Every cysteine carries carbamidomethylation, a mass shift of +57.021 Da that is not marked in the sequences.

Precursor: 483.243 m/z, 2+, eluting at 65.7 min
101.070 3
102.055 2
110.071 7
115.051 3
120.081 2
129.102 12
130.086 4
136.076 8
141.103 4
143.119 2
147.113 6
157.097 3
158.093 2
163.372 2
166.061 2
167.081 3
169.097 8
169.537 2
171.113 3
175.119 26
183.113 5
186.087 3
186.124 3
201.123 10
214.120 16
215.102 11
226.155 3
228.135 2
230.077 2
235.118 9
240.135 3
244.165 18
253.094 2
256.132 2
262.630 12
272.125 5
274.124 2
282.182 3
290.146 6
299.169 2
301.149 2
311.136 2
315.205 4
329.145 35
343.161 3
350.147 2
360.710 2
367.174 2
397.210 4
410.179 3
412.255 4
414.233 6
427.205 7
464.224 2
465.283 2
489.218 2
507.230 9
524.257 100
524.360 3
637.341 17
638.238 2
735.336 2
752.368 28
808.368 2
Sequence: GGVDIPHDR
How sure: 0.99
Formula: C40H64N14O14
Theoretical neutral mass: 964.4726 Da
Bond coverage: 7 of 8
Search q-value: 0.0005
Source protein: 2-C-methyl-D-erythritol 2,4-cyclodiphosphate synthase (ispF, Q1LLZ4)
Position in protein: 26-34
Taxon: Cupriavidus metallidurans
Measured neutral mass: 964.471 Da
Matched peaks: 175.12 y1, 290.15 y2, 427.21 y3, 524.26 y4, 262.63 y4++, 637.34 y5, 752.37 y6, 115.05 b2, 214.12 b3, 329.15 b4, 158.09 y1-NH3, 410.18 y3-NH3, 507.23 y4-NH3, 735.34 y6-NH3, 311.14 b4-H2O, 186.12 a3, 301.15 a4, 129.10 internal GV-CO, 157.10 internal GV, 215.10 internal VD, 235.12 internal PH, 253.09 internal HD, 272.13 internal GVD, 350.15 internal PHD, 110.07 H immonium

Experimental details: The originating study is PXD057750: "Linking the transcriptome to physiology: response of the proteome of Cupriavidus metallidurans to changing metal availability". The sample material stems from Cupriavidus metallidurans CH34. The digest was prepared with trypsin. How were the spectra acquired? On Orbitrap Exploris 480, using HCD.